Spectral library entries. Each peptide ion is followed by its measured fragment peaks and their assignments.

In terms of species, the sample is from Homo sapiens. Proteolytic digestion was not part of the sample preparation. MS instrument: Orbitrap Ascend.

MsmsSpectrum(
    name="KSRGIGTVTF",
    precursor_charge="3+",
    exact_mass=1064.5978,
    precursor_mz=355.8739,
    peak_list=[(110.071, 0.018), (120.081, 1.000, "imm. F"), (131.049, 0.020), (135.034, 0.017), (136.076, 0.051), (166.087, 0.437, "y(1)"), (173.129, 0.040, "internal TV-CO"), (184.074, 0.047), (201.124, 0.017, "internal TV"), (221.129, 0.021), (228.138, 0.017), (240.159, 0.030), (249.124, 0.026, "y(2)-H2O"), (257.186, 0.178), (267.134, 0.060, "y(2)"), (268.979, 0.023), (279.146, 0.018), (285.010, 0.056), (300.185, 0.022, "b(6)++"), (320.675, 0.024), (332.698, 0.018), (333.192, 0.020), (336.712, 0.039), (372.177, 0.020), (377.734, 0.019), (378.232, 0.030), (391.238, 0.042, "b(8)-H2O++"), (441.761, 0.021, "b(9)-H2O++"), (514.346, 0.036, "a(5)"), (537.243, 0.016), (538.950, 0.057), (542.343, 0.020, "b(5)"), (554.303, 0.049), (555.252, 0.016), (571.013, 0.198), (572.318, 0.021), (582.335, 0.020, "b(6)-NH3"), (589.341, 0.017), (599.363, 0.060, "b(6)"), (624.279, 0.020), (637.379, 0.026), (642.286, 0.023), (643.388, 0.022), (655.390, 0.018), (656.385, 0.068), (665.375, 0.036), (672.418, 0.069, "a(7)"), (682.401, 0.462, "b(7)-H2O"), (698.430, 0.024), (700.410, 0.350, "b(7)"), (727.455, 0.061), (736.446, 0.053), (738.425, 0.016), (753.473, 0.126), (755.453, 0.032), (756.446, 0.021), (757.437, 0.026), (771.484, 0.489, "a(8)"), (773.465, 0.024), (783.447, 0.146), (799.477, 0.199, "b(8)"), (801.456, 0.076), (854.521, 0.034), (900.526, 0.021, "b(9)")]
)
Estimated confidence: confident

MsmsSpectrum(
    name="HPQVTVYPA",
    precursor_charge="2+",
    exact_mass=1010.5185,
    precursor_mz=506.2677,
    peak_list=[(110.071, 0.019, "imm. H"), (119.049, 0.011), (120.081, 0.017), (129.102, 0.018), (136.076, 0.206, "imm. Y"), (177.087, 0.024), (187.108, 1.000, "y(2)"), (188.071, 0.063), (205.097, 0.017), (226.119, 0.023, "internal PQ"), (233.129, 0.019, "internal YP-CO"), (235.119, 0.073, "b(2)"), (261.123, 0.015, "internal YP"), (325.187, 0.040, "internal PQV"), (345.167, 0.085, "b(3)-H2O"), (350.172, 0.074, "y(3)"), (363.178, 0.013, "b(3)"), (408.223, 0.026), (410.240, 0.014), (426.235, 0.018, "internal PQVT"), (428.249, 0.012, "internal QVTV"), (444.236, 0.012, "b(4)-H2O"), (462.247, 0.025, "b(4)"), (501.246, 0.013), (525.305, 0.038, "internal PQVTV"), (527.268, 0.010), (545.282, 0.043, "b(5)-H2O"), (563.292, 0.041, "b(5)"), (589.301, 0.012), (616.357, 0.022), (626.341, 0.027), (634.370, 0.037, "a(6)"), (644.352, 0.179, "b(6)-H2O"), (662.363, 0.249, "b(6)"), (670.356, 0.015), (688.367, 0.035, "internal PQVTVY"), (720.844, 0.022), (726.359, 0.016), (735.342, 0.011), (762.396, 0.012), (779.420, 0.096), (789.401, 0.012), (790.388, 0.024), (797.432, 0.170, "a(7)"), (797.520, 0.012), (806.384, 0.016), (807.416, 0.370, "b(7)-H2O"), (824.443, 0.021), (825.426, 0.534, "b(7)"), (863.439, 0.012), (897.546, 0.015), (1010.519, 0.152), (1010.625, 0.025), (1162.594, 0.017), (1297.663, 0.047)]
)
Estimated confidence: confident

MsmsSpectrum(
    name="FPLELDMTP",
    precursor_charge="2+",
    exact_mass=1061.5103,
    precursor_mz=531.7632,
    peak_list=[(116.071, 1.000, "y(1)"), (120.081, 0.140, "imm. F"), (136.076, 0.033), (146.060, 0.020), (166.087, 0.036), (183.149, 0.088, "internal PL-CO"), (188.071, 0.097), (192.066, 0.034), (199.108, 0.020, "y(2)-H2O"), (205.098, 0.031), (209.093, 0.020), (211.144, 0.078, "internal PL"), (217.119, 0.122, "y(2)"), (217.134, 0.077, "a(2)"), (243.134, 0.023, "internal LE"), (245.129, 0.046, "b(2)"), (297.156, 0.029), (330.113, 0.021), (330.149, 0.026, "y(3)-H2O"), (340.187, 0.220, "internal PLE"), (358.214, 0.026, "b(3)"), (377.696, 0.028), (400.697, 0.019), (409.208, 0.022), (419.230, 0.023), (453.272, 0.168, "internal PLEL"), (459.261, 0.023, "a(4)"), (461.205, 0.020, "internal LDMT"), (473.199, 0.024), (474.731, 0.024), (477.182, 0.030), (487.256, 0.145, "b(4)"), (522.291, 0.026), (550.289, 0.062), (568.245, 0.020), (568.299, 0.291, "internal PLELD"), (570.292, 0.034), (572.345, 0.058, "a(5)"), (600.341, 0.086, "b(5)"), (623.341, 0.020), (638.355, 0.020), (669.291, 0.022), (681.333, 0.029), (687.303, 0.054, "y(6)-H2O"), (697.355, 0.047, "b(6)-H2O"), (699.341, 0.064, "internal PLELDM"), (715.368, 0.519, "b(6)"), (733.325, 0.031), (770.409, 0.105), (782.378, 0.113), (798.408, 0.056), (800.387, 0.154, "y(7)-H2O"), (818.415, 0.104, "a(7)"), (828.399, 0.035, "b(7)-H2O"), (834.374, 0.030), (846.407, 0.290, "b(7)"), (897.439, 0.250, "y(8)-H2O"), (901.450, 0.130), (919.460, 0.051, "a(8)"), (929.443, 0.205, "b(8)-H2O"), (947.457, 0.141, "b(8)"), (1044.504, 0.174), (1061.583, 0.052), (1062.424, 0.039)]
)
Estimated confidence: confident

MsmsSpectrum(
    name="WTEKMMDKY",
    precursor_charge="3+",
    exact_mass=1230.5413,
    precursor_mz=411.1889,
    peak_list=[(110.071, 0.039), (115.054, 0.038), (119.049, 0.043), (120.081, 0.092), (129.102, 0.806), (130.065, 0.348), (132.081, 0.463), (136.076, 0.446, "imm. Y"), (140.071, 0.048), (142.065, 0.040), (144.081, 0.046), (158.060, 0.051), (159.092, 0.673, "imm. W"), (160.076, 0.075), (165.055, 0.136), (170.060, 1.000), (182.081, 0.160, "y(1)"), (190.069, 0.057), (203.103, 0.170), (209.092, 0.052), (226.119, 0.247), (231.098, 0.055), (240.135, 0.116), (243.112, 0.045), (244.130, 0.185), (255.622, 0.037), (271.108, 0.042), (293.150, 0.033, "y(2)-NH3"), (310.177, 0.172, "y(2)"), (316.150, 0.037), (375.171, 0.057, "internal MDK"), (378.115, 0.049, "internal MMD"), (393.183, 0.033), (397.171, 0.053), (425.204, 0.170, "y(3)"), (455.202, 0.038), (472.225, 0.065), (490.232, 0.059, "internal TEKM"), (506.212, 0.099, "internal KMMD"), (512.224, 0.034), (528.249, 0.049, "b(4)-NH3"), (538.234, 0.050, "y(4)-H2O"), (556.245, 0.241, "y(4)"), (583.289, 0.074), (621.276, 0.041), (634.307, 0.090), (659.287, 0.044, "b(5)-NH3"), (669.276, 0.044, "y(5)-H2O"), (673.331, 0.104), (687.285, 0.219, "y(5)"), (713.311, 0.059), (736.298, 0.064), (763.351, 0.035), (815.380, 0.341, "y(6)"), (864.396, 0.049), (882.403, 0.050), (926.413, 0.099, "y(7)-H2O"), (1027.459, 0.068, "y(8)-H2O"), (1045.469, 0.333, "y(8)"), (1051.457, 0.117), (1084.599, 0.047), (1168.515, 0.061), (1197.493, 0.071), (1214.523, 0.277)]
)
Estimated confidence: confident